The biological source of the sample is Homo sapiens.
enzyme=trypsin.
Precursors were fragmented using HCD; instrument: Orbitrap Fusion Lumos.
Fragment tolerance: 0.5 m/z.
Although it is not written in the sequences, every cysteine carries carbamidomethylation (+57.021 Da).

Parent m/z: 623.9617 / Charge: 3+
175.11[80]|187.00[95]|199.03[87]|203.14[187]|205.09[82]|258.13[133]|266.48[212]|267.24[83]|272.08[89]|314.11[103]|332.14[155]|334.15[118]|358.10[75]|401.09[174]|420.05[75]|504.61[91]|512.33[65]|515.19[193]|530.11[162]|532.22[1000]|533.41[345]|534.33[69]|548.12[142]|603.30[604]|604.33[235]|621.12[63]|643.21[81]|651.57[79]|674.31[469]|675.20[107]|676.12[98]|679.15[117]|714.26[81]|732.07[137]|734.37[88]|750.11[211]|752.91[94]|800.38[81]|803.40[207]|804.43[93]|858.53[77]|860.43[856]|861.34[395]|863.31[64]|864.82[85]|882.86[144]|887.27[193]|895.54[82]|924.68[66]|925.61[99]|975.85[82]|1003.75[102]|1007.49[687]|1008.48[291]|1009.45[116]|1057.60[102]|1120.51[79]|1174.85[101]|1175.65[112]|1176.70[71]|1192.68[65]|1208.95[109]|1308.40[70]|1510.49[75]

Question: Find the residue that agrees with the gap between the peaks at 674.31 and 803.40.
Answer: The spacing comes out at 129.09. That corresponds to glutamate (E), residue mass 129.04.

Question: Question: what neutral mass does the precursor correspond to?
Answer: Mass (neutral) 1868.863 Da, computed as (m/z − 1.00728) × 3.

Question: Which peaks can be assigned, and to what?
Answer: {"y1": 175.11, "b2-18": 199.03, "b3-18": 314.11, "b3": 332.14, "b4-18": 401.09, "y9(2+)": 504.61, "y4-17": 515.19, "b5-18": 530.11, "y4": 532.22, "y4 13C": 533.41, "b5": 548.12, "y5": 603.30, "y5 13C": 604.33, "y6": 674.31, "y6 13C": 675.20, "b6": 679.15, "b7": 750.11, "y7": 803.40, "y7 13C": 804.43, "y8": 860.43, "y8 13C": 861.34, "b8": 863.31, "y9": 1007.49, "y9 13C": 1008.48, "y10": 1120.51}

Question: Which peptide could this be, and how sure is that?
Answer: {"[Acetyl]-SSDSEMAIFGEAAPFLR": "near certain"}

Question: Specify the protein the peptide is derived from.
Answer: Myosin-4 (MYH4, Q9Y623), residues 2 to 18; it is shared, with other genes numbering 1.

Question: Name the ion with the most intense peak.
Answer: m/z 532.22 is identified as y4, representing the last 4 residues (PFLR), charge 1+.

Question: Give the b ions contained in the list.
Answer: b3, b5, b6, b7 and b8.